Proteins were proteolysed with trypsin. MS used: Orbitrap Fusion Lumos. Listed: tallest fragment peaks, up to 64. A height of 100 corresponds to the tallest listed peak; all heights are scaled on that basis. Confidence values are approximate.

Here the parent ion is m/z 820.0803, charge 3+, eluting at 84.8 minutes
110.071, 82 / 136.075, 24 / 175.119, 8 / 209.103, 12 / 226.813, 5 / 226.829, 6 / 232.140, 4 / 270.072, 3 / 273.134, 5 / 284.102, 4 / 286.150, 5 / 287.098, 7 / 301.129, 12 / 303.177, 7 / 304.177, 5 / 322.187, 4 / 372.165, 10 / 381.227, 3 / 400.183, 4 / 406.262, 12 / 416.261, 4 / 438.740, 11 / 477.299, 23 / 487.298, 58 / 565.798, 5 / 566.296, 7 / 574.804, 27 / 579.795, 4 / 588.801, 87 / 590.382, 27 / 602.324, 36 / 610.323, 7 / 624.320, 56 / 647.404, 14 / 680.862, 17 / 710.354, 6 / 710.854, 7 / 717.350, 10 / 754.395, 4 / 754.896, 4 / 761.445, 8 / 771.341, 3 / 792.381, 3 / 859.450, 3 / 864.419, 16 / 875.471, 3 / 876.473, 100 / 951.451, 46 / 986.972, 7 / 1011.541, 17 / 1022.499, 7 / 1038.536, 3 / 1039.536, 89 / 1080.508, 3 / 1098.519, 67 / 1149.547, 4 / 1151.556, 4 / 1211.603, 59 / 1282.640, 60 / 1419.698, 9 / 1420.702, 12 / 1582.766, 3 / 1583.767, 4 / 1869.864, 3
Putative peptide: [TMTpro]-TALGNDYHALFSFDDALAGR (prob. 99%)
Elemental formula: C104[13C]7H165N27[15N]2O34
Precursor error: -2.4 ppm
Bonds covered: 19 of 19
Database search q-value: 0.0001
Neutral mass: 2457.219 Da
Assignments: 110.071 (immonium H), 136.075 (immonium Y), 175.119 (y1), 209.103 (int(HA)), 232.140 (y2), 273.134 (int(YH-CO)), 286.150 (y3-NH3), 287.098 (int(GND)), 301.129 (int(YH)), 303.177 (y3), 322.187 (int(HAL)), 372.165 (int(YHA)), 400.183 (int(LGND)), 406.262 (b1), 416.261 (y4), 477.299 (b2), 487.298 (y5), 579.795 (b8-H2O 2+), 588.801 (b8 2+), 590.382 (b3), 602.324 (y6), 624.320 (b9 2+), 647.404 (b4), 680.862 (b10 2+), 710.354 (y13 2+), 710.854 (y13 2+ 13C), 717.350 (y7), 754.395 (b11 2+), 754.896 (b11 2+ 13C), 761.445 (b5), 859.450 (b6-NH3), 864.419 (y8), 876.473 (b6), 951.451 (y9), 1011.541 (a7), 1039.536 (b7), 1080.508 (y10-H2O), 1098.519 (y10), 1211.603 (y11), 1282.640 (y12), 1419.698 (y13), 1420.702 (y13 13C), 1582.766 (y14), 1583.767 (y14 13C)